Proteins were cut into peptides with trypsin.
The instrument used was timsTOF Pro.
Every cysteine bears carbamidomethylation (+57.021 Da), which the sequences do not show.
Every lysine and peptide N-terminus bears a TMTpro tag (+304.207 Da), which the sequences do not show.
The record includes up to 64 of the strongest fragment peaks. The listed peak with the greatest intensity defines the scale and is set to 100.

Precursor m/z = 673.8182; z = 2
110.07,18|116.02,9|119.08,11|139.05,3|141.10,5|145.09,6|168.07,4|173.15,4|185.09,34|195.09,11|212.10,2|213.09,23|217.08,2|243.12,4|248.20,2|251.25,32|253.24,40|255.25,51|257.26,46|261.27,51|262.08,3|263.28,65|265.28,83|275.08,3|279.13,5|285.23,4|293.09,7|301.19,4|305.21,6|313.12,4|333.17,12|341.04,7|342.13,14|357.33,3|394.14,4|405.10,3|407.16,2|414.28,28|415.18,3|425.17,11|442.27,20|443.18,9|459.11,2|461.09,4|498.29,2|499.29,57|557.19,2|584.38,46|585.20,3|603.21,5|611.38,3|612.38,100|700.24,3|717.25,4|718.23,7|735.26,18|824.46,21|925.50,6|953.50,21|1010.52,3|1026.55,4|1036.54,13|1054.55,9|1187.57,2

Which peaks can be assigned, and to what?
110.07 [imm. H], 275.08 [y2-H2O], 293.09 [y2], 305.21 [cleaved tag], 394.14 [y3], 414.28 [a1], 442.27 [b1], 443.18 [internal-PDET], 499.29 [b2], 584.38 [a3], 603.21 [internal-PDETC], 612.38 [b3], 717.25 [y6-H2O], 718.23 [y6-NH3], 735.26 [y6], 824.46 [b5], 925.50 [a6], 953.50 [b6], 1026.55 [a7], 1036.54 [b7-H2O], 1054.55 [b7]

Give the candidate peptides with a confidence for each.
{"HGIPDETCN": "99%"}

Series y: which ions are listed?
y2, y3 and y6.